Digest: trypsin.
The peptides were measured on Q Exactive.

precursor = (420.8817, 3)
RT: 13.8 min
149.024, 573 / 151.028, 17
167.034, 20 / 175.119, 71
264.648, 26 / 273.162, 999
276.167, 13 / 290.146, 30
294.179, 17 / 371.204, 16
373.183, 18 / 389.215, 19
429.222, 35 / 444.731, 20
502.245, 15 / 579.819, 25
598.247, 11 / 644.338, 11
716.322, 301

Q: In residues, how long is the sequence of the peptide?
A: 10 residues.

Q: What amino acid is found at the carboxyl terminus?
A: R (arginine).

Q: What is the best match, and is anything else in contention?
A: TRDVQ(deam)DVRDR
Assignment confidence: probable, 95%
Alternatives: nothing close

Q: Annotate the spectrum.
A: 273.162 = y4++ | 716.322 = b6+ | 175.119 = y1+ | 429.222 = y3-NH3+ | 290.146 = y2+ | 264.648 = y4-NH3++ | 444.731 = y7++ | 373.183 = b3+ | 371.204 = int(RDV) | 502.245 = y8++

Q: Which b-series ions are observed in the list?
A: b3 and b6.

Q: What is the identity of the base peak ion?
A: The m/z 273.162 peak is y4++, meaning the last 4 residues (VRDR), charge 2+.